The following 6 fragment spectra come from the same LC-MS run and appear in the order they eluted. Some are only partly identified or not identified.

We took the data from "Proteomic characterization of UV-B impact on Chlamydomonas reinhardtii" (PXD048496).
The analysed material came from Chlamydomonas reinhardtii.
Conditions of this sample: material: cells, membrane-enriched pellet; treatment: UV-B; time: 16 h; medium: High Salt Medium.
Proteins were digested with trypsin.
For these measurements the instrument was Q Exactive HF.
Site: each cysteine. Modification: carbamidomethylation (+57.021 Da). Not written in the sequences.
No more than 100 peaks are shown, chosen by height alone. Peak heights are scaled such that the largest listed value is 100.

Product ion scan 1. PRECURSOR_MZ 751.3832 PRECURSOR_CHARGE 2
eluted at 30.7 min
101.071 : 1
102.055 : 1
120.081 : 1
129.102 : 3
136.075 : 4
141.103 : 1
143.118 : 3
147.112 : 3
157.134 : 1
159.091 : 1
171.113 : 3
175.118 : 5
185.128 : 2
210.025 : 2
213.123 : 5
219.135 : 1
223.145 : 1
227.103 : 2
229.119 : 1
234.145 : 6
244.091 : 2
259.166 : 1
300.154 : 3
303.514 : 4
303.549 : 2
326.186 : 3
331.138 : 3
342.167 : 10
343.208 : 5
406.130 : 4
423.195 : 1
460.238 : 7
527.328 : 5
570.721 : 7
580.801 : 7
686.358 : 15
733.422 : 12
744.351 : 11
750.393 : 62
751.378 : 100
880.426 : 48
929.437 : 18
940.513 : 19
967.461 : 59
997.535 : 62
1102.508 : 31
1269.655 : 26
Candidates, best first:
  (fo)-LAEYGPNRLPESK, 90%
Taxon: Chlamydomonas reinhardtii
Residues the ladder does not order: L1-A2, P6-R8, P10-E11
Peak identities: [(102.055, "imm(E)"), (129.102, "y1-18"), (136.075, "imm(Y)"), (147.112, "y1"), (185.128, "a2"), (213.123, "b2"), (234.145, "y2"), (342.167, "b3"), (460.238, "y4"), (580.801, "y10^2+"), (751.378, "prec^2+"), (929.437, "b8"), (940.513, "y8"), (997.535, "y9")]

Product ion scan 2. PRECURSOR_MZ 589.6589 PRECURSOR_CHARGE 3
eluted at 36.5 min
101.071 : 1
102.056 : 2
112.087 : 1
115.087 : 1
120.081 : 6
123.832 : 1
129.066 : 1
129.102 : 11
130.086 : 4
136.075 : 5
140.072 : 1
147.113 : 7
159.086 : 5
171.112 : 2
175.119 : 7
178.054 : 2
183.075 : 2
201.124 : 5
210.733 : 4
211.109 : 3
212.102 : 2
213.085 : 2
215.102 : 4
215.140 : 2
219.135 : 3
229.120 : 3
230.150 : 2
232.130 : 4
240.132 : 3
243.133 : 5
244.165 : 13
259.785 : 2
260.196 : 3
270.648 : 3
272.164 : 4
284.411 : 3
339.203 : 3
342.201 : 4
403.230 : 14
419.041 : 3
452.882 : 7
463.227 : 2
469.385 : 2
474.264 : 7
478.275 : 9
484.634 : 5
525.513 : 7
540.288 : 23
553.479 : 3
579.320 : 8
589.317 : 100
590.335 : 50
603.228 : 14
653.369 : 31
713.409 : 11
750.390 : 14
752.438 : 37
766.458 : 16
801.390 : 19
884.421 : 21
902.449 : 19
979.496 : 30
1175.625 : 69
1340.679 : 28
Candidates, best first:
  (fo)-ITVTKDDTIVLHGAGAK, 85%
  none of these, 15%
Taxon: Chlamydomonas reinhardtii
Residues the ladder does not order: I1-T2, T4-D7, G13-A16
Peak identities: [(129.102, "y1-18"), (130.086, "y1-17"), (147.113, "y1"), (201.124, "y2-17"), (215.140, "a2"), (243.133, "b2"), (270.648, "y6^2+"), (342.201, "b3"), (403.230, "y5"), (540.288, "y6"), (653.369, "y7"), (752.438, "y8"), (801.390, "b7"), (902.449, "b8")]

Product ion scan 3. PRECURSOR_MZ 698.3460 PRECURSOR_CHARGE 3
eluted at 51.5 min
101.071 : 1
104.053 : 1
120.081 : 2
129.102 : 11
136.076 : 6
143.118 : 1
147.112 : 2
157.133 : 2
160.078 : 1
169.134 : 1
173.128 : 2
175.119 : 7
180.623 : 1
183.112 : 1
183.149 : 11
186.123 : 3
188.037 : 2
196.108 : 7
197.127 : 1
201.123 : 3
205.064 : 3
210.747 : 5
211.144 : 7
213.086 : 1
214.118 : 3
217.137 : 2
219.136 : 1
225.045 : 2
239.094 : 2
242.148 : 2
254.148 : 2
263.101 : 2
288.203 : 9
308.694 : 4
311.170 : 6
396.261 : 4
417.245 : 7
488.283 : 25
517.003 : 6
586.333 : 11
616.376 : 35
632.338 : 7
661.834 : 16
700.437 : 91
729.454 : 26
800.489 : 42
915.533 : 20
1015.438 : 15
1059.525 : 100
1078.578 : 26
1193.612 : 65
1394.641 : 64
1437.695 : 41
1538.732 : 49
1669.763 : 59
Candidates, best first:
  (fo)-GKPIMTDEDYDALKAELR, 80%
  none of these, 20%
Peak identities: [(104.053, "imm(M)"), (136.076, "imm(Y)"), (175.119, "y1"), (183.149, "internal-PI-28"), (186.123, "a2"), (196.108, "b2-18"), (211.144, "internal-PI"), (214.118, "b2"), (288.203, "y2"), (308.694, "y5^2+"), (311.170, "b3"), (417.245, "y3"), (488.283, "y4"), (616.376, "y5"), (661.834, "y11^2+"), (729.454, "y6"), (800.489, "y7"), (915.533, "y8"), (1015.438, "b9"), (1078.578, "y9"), (1193.612, "y10"), (1437.695, "y12"), (1538.732, "y13"), (1669.763, "y14")]

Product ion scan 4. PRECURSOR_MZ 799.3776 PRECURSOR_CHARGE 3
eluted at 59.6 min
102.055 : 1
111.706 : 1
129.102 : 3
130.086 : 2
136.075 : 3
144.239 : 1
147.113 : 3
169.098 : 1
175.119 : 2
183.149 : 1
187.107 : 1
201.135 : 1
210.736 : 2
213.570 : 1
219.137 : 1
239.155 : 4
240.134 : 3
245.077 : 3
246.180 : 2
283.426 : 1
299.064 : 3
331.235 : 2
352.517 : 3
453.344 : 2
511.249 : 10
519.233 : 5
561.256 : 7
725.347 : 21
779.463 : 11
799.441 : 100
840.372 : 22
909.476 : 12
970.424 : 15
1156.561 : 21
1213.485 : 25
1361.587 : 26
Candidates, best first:
  (fo)-AGPKEDVDEEDFQEYLKEVK, 35%
  none of these, 65%
Peak identities: [(102.055, "imm(E)"), (129.102, "y1-18"), (130.086, "y1-17"), (136.075, "imm(Y)"), (147.113, "y1"), (245.077, "internal-ED"), (246.180, "y2"), (511.249, "b5"), (725.347, "b7"), (779.463, "y6"), (840.372, "b8"), (1213.485, "b11")]

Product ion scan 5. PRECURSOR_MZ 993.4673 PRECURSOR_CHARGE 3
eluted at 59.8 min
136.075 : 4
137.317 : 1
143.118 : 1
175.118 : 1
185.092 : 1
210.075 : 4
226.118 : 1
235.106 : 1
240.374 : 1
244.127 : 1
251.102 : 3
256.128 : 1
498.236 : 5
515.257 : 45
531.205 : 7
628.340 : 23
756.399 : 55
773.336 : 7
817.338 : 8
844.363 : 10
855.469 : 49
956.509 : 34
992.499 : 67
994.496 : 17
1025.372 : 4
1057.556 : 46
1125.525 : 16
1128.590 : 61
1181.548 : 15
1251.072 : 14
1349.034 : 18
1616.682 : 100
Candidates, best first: no confident match

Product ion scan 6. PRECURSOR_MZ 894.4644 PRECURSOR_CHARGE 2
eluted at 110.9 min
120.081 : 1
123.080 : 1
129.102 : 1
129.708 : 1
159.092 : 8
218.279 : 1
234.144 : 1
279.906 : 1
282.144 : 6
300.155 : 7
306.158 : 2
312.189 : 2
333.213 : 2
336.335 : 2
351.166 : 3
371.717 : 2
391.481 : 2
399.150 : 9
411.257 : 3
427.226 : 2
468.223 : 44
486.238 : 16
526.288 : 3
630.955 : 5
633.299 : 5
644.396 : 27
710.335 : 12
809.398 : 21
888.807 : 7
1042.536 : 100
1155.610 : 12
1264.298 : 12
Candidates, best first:
  (fo)-GLTWFIPGEDPTLVSK, 40%
  none of these, 60%
Peak identities: [(120.081, "imm(F)"), (129.102, "y1-18"), (159.092, "imm(W)"), (234.144, "y2"), (282.144, "b3-18"), (300.155, "b3"), (312.189, "internal-PTL"), (333.213, "y3"), (399.150, "internal-PGED"), (411.257, "internal-PTLV"), (468.223, "b4-18"), (486.238, "b4"), (633.299, "b5"), (644.396, "y6"), (1042.536, "y10"), (1155.610, "y11")]